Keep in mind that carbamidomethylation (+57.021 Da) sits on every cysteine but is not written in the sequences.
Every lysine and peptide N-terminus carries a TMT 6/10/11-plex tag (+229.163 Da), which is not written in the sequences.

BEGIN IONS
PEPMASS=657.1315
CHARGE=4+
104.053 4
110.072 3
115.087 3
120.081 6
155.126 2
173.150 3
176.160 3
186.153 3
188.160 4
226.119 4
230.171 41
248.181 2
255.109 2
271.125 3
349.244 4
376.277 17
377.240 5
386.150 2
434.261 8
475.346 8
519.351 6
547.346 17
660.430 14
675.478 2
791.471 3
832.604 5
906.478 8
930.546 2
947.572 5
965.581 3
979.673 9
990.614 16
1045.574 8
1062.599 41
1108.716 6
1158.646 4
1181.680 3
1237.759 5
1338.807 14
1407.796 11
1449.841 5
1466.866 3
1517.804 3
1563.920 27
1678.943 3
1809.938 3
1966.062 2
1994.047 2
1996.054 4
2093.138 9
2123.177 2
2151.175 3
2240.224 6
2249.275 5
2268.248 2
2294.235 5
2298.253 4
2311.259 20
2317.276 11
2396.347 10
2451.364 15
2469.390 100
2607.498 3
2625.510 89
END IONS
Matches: {"FGIIMRDPQTEEFKVK": 0.99}
Modifications: only the fixed ones | Theoretical neutral mass: 2624.4969 Da | Intensity explained: 57% | Backbone bonds with an ion: 15 of 15 | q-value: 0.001 | Taxon: Homo sapiens | Stretches of unproven order: none
Labelled peaks: immonium M (104.053), immonium F (120.081), cleaved tag (230.171), a1 (349.244), y1 (376.277), b1 (377.240), b2 (434.261), y2 (475.346), a3 (519.351), b3 (547.346), b4 (660.430), b5 (791.471), y3 (832.604), b6-17 (930.546), b6 (947.572), y4 (979.673), b7-17 (1045.574), b7 (1062.599), y5 (1108.716), y6 (1237.759), y7 (1338.807), y8-17 (1449.841), y8 (1466.866), b11 (1517.804), y9 (1563.920), y10 (1678.943), a14 (2123.177), b14 (2151.175), y15 (2249.275), precursor (2625.510)

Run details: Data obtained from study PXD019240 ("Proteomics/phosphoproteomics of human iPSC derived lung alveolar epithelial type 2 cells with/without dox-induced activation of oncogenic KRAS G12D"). The analysed material came from Homo sapiens. Sample conditions: strain: iPSC line with NKX2-1 GFP and SFTPC tdTomato reporters; material: iPSC-derived alveolar epithelial type 2 cells; genotype: doxycycline-inducible KRAS G12D in AAVS1; extract: whole proteome; tmt mix: doxycycline vs vehicle. The peptides result from digestion with trypsin. The mass spectrometer used for acquisition was Q Exactive HF-X. Fragment m/z values are singly charged equivalents where a charge could be assigned, and as recorded otherwise.